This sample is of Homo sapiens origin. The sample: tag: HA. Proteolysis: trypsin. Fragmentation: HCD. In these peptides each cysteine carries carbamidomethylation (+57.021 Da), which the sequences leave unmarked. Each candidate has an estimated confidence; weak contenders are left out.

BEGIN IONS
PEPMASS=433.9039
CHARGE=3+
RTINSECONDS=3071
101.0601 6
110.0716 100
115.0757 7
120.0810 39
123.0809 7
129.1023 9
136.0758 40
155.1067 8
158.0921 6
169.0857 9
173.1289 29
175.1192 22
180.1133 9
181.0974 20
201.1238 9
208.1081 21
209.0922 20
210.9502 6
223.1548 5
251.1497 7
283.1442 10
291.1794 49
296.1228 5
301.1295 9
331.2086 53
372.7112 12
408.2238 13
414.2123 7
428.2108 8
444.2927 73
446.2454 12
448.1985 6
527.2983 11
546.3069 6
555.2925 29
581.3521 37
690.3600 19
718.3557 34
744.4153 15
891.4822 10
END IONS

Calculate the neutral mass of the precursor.
Using (m/z − 1.00728) × 3, the mass is 1298.690 Da.

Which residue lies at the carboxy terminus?
Arginine, written R.

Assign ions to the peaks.
  110.0716 H immonium
  120.0810 F immonium
  136.0758 Y immonium
  158.0921 y1-NH3
  173.1289 internal-SL-CO
  175.1192 y1
  181.0974 a2
  201.1238 internal-SL
  209.0922 b2
  223.1548 internal-HL-CO
  251.1497 internal-HL
  291.1794 y5²⁺
  296.1228 b3
  301.1295 internal-YH
  331.2086 y3
  372.7112 y6²⁺
  414.2123 internal-YHL
  444.2927 y4
  446.2454 y7²⁺
  448.1985 internal-FYH
  546.3069 y9²⁺
  581.3521 y5
  744.4153 y6
  891.4822 y7

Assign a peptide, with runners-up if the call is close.
[Gln->pyro-Glu]-QPSLFYHLGVR, 0.90

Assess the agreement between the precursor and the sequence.
The computed m/z is 433.8997; the error is therefore +9.8 ppm.